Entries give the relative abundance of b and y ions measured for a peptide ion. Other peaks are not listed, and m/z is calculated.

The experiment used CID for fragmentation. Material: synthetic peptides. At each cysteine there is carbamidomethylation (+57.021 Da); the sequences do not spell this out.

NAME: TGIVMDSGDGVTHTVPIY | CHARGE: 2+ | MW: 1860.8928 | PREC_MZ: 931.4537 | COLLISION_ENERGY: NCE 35
   mass/charge         Height          label
============================================
       371.229              2             b4
       392.218             33             y3
       502.269              1             b5
       617.296              1             b6
       686.314              3          b14^2
       704.328              1             b7
       729.393              2             y6
       735.848              7          b15^2
       761.350              2             b8
       784.375              8          b16^2
       795.877              2          y15^2
       830.441              5             y7
       840.917             17          b17^2
       876.377              3             b9
       880.930              1          y17^2
       986.531              3             y9
      1032.467              4            b11
      1101.557              2            y10
      1133.514              1            b12
      1158.579              3            y11
      1245.611              3            y12
      1270.573              1            b13
      1360.638              4            y13
      1371.621              2            b14
      1470.689            100            b15
      1491.678              4            y14

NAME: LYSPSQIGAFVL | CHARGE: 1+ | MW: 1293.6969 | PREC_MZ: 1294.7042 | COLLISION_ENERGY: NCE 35
   mass/charge         Height          label
============================================
       619.381              5             y6
       676.330              4             b6
       747.440              3             y7
       789.414             14             b7
       834.472              2             y8
       846.436              3             b8
       917.473             17             b9
       931.525             28             y9
      1018.557             23            y10
      1064.541             39            b10
      1163.609            100            b11
      1181.620              2            y11

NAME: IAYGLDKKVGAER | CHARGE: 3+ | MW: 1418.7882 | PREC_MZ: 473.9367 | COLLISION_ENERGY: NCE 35
   mass/charge         Height          label
============================================
       175.119              3             y1
       185.128              9             b2
       266.148              2           y5^2
       304.162              1             y2
       330.195              4           y6^2
       348.192              1             b3
       375.199              2             y3
       394.243             39           y7^2
       405.213              2             b4
       432.220             15             y4
       445.261              2           b8^2
       451.756              3           y8^2
       494.795              8           b9^2
       508.298              7           y9^2
       523.306              2          b10^2
       531.289             10             y5
       536.809             22          y10^2
       618.341            100          y11^2
       623.346              3          b12^2
       633.324             10             b6
       653.859             38          y12^2
       659.383              4             y6
       761.419              1             b7
       787.478              2             y7
       889.514              2             b8